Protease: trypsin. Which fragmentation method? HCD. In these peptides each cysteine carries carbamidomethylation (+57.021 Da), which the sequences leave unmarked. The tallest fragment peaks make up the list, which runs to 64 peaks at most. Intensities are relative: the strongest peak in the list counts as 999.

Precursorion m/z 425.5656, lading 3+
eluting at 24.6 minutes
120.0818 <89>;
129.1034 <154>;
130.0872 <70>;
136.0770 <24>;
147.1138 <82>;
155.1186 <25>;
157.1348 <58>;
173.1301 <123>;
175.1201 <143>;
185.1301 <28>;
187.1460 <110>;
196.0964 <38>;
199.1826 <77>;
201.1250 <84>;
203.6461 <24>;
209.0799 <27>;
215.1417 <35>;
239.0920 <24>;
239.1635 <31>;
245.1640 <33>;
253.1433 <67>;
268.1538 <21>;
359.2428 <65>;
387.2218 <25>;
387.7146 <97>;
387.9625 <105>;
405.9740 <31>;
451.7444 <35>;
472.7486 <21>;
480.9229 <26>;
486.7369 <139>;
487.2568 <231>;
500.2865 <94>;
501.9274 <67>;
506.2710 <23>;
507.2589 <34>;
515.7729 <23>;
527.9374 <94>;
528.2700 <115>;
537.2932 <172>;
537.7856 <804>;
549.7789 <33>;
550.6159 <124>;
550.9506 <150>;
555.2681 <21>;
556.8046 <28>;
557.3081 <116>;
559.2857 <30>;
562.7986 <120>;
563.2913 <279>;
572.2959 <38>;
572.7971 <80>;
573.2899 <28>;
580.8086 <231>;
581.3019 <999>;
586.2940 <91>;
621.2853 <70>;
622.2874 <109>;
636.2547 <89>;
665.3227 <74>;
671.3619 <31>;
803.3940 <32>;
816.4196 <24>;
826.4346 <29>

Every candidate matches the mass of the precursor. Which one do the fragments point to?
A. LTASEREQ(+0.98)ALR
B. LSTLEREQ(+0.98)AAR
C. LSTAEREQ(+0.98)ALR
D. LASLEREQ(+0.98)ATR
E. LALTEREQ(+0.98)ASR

It's C: LSTAEREQ(+0.98)ALR. For the b and y ions, the match counts are 6 for A, 5 for B, 8 for C, 3 for D and 4 for E.

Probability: 0.99
Annotated peaks:
ion	m/z
y1	175.1201
y3	359.2428
y6 2+	387.2218
y7 2+	451.7444
y8 2+	487.2568
y9 2+	537.7856
y10 2+	581.3019
b2	201.1250
y10-H2O 2+	572.2959
a2	173.1301